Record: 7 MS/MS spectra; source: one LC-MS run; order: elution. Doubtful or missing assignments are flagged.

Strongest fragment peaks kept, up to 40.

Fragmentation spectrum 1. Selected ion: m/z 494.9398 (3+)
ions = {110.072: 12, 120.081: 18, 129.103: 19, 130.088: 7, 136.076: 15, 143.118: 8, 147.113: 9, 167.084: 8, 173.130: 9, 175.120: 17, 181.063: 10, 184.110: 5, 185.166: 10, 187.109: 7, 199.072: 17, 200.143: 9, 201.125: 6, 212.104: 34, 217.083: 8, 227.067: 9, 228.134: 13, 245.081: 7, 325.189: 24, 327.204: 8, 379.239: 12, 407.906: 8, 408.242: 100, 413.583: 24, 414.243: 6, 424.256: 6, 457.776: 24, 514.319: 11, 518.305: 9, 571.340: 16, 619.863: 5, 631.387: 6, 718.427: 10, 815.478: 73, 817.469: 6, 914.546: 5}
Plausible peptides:
#1 EDPNLVPSISNK[Methyl]R	85%
Monoisotopic mass: 1481.7838 Da; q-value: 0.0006
Peak assignments:
* 175.120 = y1+ +R
* 518.305 = y4+ +SNK[Methyl]
* 631.387 = y5+ +I
* 718.427 = y6+ +S
* 815.478 = y7+ +P
* 408.242 = y7++
* 914.546 = y8+ +V
* 457.776 = y8++
* 514.319 = y9++ +L
* 571.340 = y10++ +N
* 619.863 = y11++ +P
* 413.583 = y11+++
* 245.081 = b2+ +ED
* 414.243 = y3-NH3+
* 227.067 = b2-H2O+
* 217.083 = a2+
* 173.130 = int SI-CO
* 184.110 = int PN-CO
* 201.125 = int SI
* 212.104 = int PN
* 228.134 = int NL
* 325.189 = int PNL
* 327.204 = int NLV
* 424.256 = int PNLV

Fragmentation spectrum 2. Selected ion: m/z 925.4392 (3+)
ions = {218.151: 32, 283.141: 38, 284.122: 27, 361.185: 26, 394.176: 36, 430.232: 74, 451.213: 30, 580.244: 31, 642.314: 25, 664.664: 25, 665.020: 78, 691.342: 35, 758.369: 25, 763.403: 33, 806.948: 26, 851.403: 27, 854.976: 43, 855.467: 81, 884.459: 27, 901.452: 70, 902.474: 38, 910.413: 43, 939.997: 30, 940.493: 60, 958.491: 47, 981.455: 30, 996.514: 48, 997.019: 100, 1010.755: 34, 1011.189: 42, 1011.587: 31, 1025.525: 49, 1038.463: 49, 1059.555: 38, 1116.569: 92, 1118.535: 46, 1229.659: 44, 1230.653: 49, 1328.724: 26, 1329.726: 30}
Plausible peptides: unidentified

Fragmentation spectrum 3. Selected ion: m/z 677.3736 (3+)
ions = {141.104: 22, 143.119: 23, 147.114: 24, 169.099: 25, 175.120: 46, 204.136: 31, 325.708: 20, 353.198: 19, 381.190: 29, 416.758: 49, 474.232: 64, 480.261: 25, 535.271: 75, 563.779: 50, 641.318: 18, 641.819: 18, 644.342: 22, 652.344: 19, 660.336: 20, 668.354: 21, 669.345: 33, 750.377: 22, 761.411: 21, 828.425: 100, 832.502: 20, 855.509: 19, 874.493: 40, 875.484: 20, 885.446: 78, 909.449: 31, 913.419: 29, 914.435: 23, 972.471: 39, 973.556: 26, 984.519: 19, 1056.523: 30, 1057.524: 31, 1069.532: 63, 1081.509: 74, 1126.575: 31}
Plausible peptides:
#1 K[Methyl]VTHAVVTVPAYFNDAQR	40%
Peak assignments:
* 175.120 = y1+ +R
* 913.419 = y7+
* 1081.509 = y9+ +PA
* 641.318 = y11++ +TV
* 325.708 = b6++
* 832.502 = b8-H2O+
* 416.758 = b8-H2O++
* 641.819 = y11++ iso1

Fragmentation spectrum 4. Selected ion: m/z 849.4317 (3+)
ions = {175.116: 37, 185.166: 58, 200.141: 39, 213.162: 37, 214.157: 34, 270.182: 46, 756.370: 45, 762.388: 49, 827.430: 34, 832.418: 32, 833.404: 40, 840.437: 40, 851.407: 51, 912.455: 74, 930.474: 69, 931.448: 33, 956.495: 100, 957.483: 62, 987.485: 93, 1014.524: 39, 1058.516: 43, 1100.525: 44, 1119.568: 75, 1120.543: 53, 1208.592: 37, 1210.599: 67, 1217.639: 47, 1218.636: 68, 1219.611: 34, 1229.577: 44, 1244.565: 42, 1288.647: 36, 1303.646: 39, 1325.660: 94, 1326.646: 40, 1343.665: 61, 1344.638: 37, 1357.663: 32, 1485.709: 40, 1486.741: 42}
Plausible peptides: unidentified

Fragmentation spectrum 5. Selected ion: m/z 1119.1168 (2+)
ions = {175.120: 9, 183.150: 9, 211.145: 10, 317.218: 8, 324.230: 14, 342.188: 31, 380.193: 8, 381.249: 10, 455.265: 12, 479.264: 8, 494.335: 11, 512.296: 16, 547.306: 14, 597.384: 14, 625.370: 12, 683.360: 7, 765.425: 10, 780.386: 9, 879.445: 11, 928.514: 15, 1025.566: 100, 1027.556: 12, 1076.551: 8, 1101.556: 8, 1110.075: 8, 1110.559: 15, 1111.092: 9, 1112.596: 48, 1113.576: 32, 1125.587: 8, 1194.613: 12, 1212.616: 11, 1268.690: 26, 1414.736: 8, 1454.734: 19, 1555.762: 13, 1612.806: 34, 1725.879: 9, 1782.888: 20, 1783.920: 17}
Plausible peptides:
#1 MPILGLGTWK[Formyl]SPPGQVTEAVK	90%
Monoisotopic mass: 2236.1926 Da; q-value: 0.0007
Peak assignments:
* 317.218 = y3+ +AVK
* 547.306 = y5+ +TE
* 928.514 = y9+
* 1025.566 = y10+ +P
* 1112.596 = y11+ +S
* 1268.690 = y12+ +K[Formyl]
* 1612.806 = y15+ +GTW
* 342.188 = b3+ +MPI
* 455.265 = b4+ +L
* 512.296 = b5+ +G
* 625.370 = b6+ +L
* 765.425 = b8-H2O+
* 1194.613 = b11-H2O+
* 183.150 = int PI-CO
* 211.145 = int PI
* 324.230 = int PIL
* 380.193 = int PPGQ
* 381.249 = int PILG
* 479.264 = int PPGQV
* 494.335 = int PILGL

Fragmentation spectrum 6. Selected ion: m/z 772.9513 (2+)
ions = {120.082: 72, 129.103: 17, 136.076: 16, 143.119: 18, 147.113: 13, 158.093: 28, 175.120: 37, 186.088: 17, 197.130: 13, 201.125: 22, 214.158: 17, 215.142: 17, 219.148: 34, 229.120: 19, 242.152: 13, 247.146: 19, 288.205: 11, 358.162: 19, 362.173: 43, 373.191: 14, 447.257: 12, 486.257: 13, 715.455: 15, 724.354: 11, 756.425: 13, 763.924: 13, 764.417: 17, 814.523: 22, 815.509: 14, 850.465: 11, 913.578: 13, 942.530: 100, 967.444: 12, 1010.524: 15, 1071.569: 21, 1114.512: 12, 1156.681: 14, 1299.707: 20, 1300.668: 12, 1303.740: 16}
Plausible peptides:
#1 QLFDQVVK[Formyl]TIGLR	85%
Monoisotopic mass: 1543.8722 Da; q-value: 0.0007
Peak assignments:
* 175.120 = y1+ +R
* 288.205 = y2+ +L
* 715.455 = y6+
* 814.523 = y7+ +V
* 913.578 = y8+ +V
* 1156.681 = y10+ +DQ
* 1303.740 = y11+ +F
* 242.152 = b2+ +QL
* 158.093 = y1-NH3+
* 214.158 = a2+
* 120.082 = Imm-F

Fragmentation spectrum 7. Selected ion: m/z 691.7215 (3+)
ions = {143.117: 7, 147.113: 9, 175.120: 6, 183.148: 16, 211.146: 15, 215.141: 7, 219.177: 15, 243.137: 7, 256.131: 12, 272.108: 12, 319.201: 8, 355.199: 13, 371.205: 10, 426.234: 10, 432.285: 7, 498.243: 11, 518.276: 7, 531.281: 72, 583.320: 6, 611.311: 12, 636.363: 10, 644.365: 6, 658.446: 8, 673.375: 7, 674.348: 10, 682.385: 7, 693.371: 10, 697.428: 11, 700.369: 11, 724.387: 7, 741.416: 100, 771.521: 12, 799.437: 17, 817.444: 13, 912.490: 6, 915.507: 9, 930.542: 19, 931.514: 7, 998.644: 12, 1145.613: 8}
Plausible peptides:
#1 LEQFVSILMASIPLPDK[Methyl]AS	35%
Peak assignments:
* 319.201 = y3+ +K[Methyl]AS
* 531.281 = y5+ +PD
* 644.365 = y6+ +L
* 741.416 = y7+ +P
* 371.205 = y7++
* 243.137 = b2+ +LE
* 817.444 = b7+
* 930.542 = b8+ +L
* 724.387 = y7-NH3+
* 799.437 = b7-H2O+
* 215.141 = a2+
* 183.148 = int IP-CO
* 211.146 = int IP
* 355.199 = int PDK[Methyl]
* 426.234 = int PDK[Methyl]A

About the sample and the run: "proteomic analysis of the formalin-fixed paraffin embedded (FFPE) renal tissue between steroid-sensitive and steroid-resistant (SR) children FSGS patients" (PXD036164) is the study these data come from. Sample from Homo sapiens. Pediatric focal segmental glomerulosclerosis patients were compared by steroid response to find proteins and pathways linked to steroid resistance. Formalin-fixed paraffin-embedded renal biopsies from steroid-sensitive and steroid-resistant patients were profiled by label-free LC-MS/MS proteomics. Sample details: material: kidney biopsy, formalin-fixed paraffin-embedded; clinical group: focal segmental glomerulosclerosis (children). Digestion was done with trypsin. Instrument: Q Exactive HF, HCD.